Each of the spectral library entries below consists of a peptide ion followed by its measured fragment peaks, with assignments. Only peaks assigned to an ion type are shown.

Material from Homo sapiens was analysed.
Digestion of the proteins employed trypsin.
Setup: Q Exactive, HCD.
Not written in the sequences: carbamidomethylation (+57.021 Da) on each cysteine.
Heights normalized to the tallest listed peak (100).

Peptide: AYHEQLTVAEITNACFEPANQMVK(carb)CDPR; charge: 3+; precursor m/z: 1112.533
272.174 [100] = y2, 501.211 [7] = b4, 547.238 [10] = y4, 629.274 [9] = b5, 671.308 [7] = y11-NH3++, 679.822 [9] = y11++, 680.325 [10] = y11++ isotope, 718.342 [16] = y5, 727.354 [9] = b13-NH3++, 742.355 [13] = b6,
771.382 [9] = b14++, 771.886 [14] = b14++ isotope, 817.400 [7] = y6, 825.395 [8] = b7-H2O, 843.393 [8] = b7, 925.455 [10] = b8-NH3, 942.462 [11] = b8, 980.462 [7] = b17-H2O++, 1013.503 [14] = b9, 1142.570 [26] = b10,
1190.531 [7] = y9, 1255.652 [12] = b11, 1470.674 [7] = y12-NH3, 1487.676 [7] = y12, 1541.737 [9] = b14, 1542.742 [14] = b14 isotope
ID confidence: highly likely

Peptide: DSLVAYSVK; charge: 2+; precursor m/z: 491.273
72.082 [37] = imm. V, 84.082 [12] = imm. K-NH3, 86.097 [100] = imm. L/I, 88.040 [5] = a1, 129.104 [40] = y1-H2O, 130.087 [8] = y1-NH3, 136.077 [14] = imm. Y, 147.115 [19] = y1, 171.114 [7] = internal-VA, 173.130 [9] = internal-SL-CO,
175.073 [18] = a2, 185.058 [4] = b2-H2O, 185.167 [9] = internal-LV-CO, 201.126 [12] = internal-SL, 203.068 [13] = b2, 213.162 [5] = internal-LV, 246.183 [6] = y2, 298.140 [18] = b3-H2O, 316.154 [7] = b3, 333.216 [8] = y3,
421.211 [3] = internal-VAYS, 496.275 [12] = y4, 567.321 [32] = y5, 666.392 [31] = y6, 779.476 [10] = y7
ID confidence: almost certain

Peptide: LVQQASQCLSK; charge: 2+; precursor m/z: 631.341
101.072 [87] = imm. Q, 129.103 [68] = y1-H2O, 130.088 [16] = y1-NH3, 147.115 [33] = y1, 185.167 [100] = a2, 213.162 [39] = b2, 234.148 [29] = y2, 341.226 [22] = b3, 507.265 [26] = y4, 516.255 [84] = y9-H2O++,
635.327 [13] = y5, 722.359 [52] = y6, 793.398 [65] = y7, 904.427 [26] = y8-NH3, 921.457 [36] = y8, 1032.498 [33] = y9-NH3, 1049.519 [28] = y9
ID confidence: almost certain